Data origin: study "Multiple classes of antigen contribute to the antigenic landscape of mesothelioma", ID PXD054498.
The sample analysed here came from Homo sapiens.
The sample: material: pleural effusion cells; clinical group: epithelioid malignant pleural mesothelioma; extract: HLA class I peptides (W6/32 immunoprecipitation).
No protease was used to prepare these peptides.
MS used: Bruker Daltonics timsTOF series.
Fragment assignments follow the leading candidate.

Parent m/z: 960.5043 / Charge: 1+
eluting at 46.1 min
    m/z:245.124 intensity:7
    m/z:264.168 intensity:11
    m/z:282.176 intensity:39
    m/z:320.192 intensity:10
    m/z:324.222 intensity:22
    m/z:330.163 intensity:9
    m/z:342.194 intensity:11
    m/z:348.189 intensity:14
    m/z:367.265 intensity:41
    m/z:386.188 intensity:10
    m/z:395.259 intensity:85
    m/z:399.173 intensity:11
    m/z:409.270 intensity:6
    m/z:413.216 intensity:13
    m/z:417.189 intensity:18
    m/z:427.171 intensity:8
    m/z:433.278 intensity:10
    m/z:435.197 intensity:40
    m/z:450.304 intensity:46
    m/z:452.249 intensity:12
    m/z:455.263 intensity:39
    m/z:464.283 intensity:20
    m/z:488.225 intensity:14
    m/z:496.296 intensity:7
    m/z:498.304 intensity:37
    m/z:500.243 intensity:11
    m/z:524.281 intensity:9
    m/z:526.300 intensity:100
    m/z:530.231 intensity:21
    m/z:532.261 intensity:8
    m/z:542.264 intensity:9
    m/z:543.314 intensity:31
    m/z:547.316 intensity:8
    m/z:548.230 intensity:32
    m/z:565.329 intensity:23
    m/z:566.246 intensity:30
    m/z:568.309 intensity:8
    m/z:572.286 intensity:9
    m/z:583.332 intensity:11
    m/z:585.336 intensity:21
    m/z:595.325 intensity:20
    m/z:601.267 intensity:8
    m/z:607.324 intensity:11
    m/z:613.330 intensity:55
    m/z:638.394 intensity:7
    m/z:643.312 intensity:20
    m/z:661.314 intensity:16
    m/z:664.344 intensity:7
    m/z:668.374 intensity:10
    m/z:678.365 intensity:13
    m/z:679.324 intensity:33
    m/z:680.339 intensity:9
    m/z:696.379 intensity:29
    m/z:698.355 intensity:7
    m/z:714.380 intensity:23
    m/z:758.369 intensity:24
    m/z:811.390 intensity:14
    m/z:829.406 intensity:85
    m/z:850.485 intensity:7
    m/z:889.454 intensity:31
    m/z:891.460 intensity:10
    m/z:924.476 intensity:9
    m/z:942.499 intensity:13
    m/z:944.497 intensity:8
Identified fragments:
- b5, 526.300
- b4, 395.259
- b8, 829.406
- b6, 613.330
- a4, 367.265
- y4, 435.197
- internal PLLM, 455.263
- b3, 282.176
- a5, 498.304
- y6, 679.324
- y5-18, 548.230
- y8, 889.454
- y5, 566.246
- b7-18, 696.379
- b7, 714.380
- internal PLL, 324.222
- a6, 585.336
- b6-18, 595.325
- y4-18, 417.189
- y6-18, 661.314
- b8-18, 811.390
- precursor-18, 942.499
- y3-18, 330.163
- y6 iso1, 680.339
- internal LM, 245.124
Peptide matches:
1. APLLMSTDL 99%
PTMs: none | Theoretical neutral mass: 959.4998 Da | Cleavages seen: 7 of 8 | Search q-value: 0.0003 | Source protein: Alpha-N-acetylgalactosaminidase (NAGA, P17050) | Location: 278-286 | Taxon: Homo sapiens | Measured neutral mass: 959.497 Da